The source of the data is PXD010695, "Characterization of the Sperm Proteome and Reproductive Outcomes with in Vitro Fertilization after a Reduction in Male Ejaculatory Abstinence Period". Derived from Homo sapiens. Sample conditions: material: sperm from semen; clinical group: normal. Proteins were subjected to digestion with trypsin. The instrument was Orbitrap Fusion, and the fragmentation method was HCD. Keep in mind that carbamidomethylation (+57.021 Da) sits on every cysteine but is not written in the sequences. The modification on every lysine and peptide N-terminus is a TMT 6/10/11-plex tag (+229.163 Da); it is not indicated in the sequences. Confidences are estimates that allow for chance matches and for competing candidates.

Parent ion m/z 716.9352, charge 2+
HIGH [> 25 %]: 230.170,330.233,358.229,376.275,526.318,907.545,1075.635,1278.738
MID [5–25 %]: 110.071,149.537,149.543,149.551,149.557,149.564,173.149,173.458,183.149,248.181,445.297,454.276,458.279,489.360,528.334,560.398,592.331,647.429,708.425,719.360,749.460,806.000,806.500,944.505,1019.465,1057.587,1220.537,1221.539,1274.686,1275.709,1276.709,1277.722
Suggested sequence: QPAPYSAIK (0.99)
Modifications: only the fixed ones
Chemical formula: C61[13C]8H111N13[15N]2O17
Calculated monoisotopic mass: 1431.8491 Da
Bonds covered: 6 of 8
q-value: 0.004
Source protein: Glyceraldehyde-3-phosphate dehydrogenase, testis-specific (GAPDHS, O14556)
Location: 323-331
Precursor neutral mass: 1431.856 Da
Specificity: one end was not made by the enzyme
Stretches of unproven order: P2-A3, P4-Y5
Marked peaks: 376.275 y(1); 489.360 y(2); 560.398 y(3); 647.429 y(4); 907.545 y(6); 454.276 y(6)++; 1075.635 y(8); 358.229 b(1); 526.318 b(3); 944.505 b(7); 1057.587 b(8); 330.233 a(1); 708.425 p-NH3++; 230.170 tag ion